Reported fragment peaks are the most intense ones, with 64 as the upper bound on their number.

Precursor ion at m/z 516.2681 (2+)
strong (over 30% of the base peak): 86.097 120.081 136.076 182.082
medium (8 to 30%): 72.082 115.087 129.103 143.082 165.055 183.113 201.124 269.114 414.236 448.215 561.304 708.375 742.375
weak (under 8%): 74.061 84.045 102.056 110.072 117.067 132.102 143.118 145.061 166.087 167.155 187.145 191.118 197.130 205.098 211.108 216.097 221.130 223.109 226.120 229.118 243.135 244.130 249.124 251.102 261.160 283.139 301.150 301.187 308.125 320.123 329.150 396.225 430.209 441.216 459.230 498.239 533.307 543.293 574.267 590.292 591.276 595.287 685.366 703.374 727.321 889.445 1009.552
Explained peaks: 182.08 y1 +Y, 329.15 y2 +F, 685.37 y5 +DKI, 742.38 y6 +G, 889.45 y7 +F, 143.08 b2 +AA, 590.29 b6, 703.37 b7 +I, 115.09 a2, 205.10 int. FG, 244.13 int. DK, 261.16 int. IF, 301.15 int. GDK, 320.12 int. FGD, 414.24 int. GDKI, 86.10 imm L/I, 120.08 imm F, 136.08 imm Y
ID: AAFGDKIFY
Estimated confidence: good
Monoisotopic mass: 1030.5124 Da
Error: +9.0 ppm
Cleavages seen: 6 of 8
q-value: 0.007
Species: Homo sapiens
Measured neutral mass: 1030.522 Da
Order taken from the database: D5-K6

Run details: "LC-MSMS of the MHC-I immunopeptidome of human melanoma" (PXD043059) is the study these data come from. Material from Homo sapiens was analysed. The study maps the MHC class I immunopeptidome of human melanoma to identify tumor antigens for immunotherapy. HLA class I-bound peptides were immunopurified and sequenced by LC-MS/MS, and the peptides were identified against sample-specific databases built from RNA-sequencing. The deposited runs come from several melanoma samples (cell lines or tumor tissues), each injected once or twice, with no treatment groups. The sample: extract: MHC class I immunoprecipitated peptides. Take into account that no protease digestion was applied to these peptides. The mass spectrometer used for acquisition was orbitrap.